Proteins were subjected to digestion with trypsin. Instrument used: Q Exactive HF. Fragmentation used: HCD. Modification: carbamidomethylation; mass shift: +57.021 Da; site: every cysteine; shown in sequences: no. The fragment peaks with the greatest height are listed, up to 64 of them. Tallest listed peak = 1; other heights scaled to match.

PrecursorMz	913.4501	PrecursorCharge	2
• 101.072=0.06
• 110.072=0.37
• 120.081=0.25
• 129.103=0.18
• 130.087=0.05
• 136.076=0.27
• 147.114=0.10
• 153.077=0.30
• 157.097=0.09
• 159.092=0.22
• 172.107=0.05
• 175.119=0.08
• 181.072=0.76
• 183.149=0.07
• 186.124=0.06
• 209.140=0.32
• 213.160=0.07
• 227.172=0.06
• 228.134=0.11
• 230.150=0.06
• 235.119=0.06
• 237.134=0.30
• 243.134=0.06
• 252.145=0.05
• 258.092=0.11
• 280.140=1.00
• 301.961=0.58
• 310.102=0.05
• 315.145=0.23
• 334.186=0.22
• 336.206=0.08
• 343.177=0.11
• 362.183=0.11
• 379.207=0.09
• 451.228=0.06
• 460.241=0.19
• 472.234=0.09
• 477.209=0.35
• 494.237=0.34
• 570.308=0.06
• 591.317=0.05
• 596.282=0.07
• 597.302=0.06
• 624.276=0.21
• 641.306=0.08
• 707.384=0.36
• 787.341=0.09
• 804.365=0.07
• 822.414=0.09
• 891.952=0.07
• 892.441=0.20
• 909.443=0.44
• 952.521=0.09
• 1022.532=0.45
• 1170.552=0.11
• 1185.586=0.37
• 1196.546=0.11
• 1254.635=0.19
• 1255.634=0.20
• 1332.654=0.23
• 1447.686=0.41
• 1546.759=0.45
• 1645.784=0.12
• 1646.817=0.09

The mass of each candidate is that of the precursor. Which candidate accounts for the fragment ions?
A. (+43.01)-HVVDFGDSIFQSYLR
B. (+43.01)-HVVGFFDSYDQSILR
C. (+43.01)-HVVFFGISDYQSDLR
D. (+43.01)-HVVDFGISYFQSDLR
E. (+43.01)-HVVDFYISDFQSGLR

It is E, (+43.01)-HVVDFYISDFQSGLR. Matched b and y ions: 10 for A, 6 for B, 6 for C, 10 for D and 15 for E.

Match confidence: 0.90
Assigned peaks:
175.12: y1
707.38: y6
822.41: y7
909.44: y8
1022.53: y9
1185.59: y10
1332.65: y11
1447.69: y12
1546.76: y13
181.07: b1
280.14: b2
379.21: b3
494.24: b4
641.31: b5
804.37: b6
153.08: a1
252.15: a2
101.07: immonium Q
110.07: immonium H
120.08: immonium F
136.08: immonium Y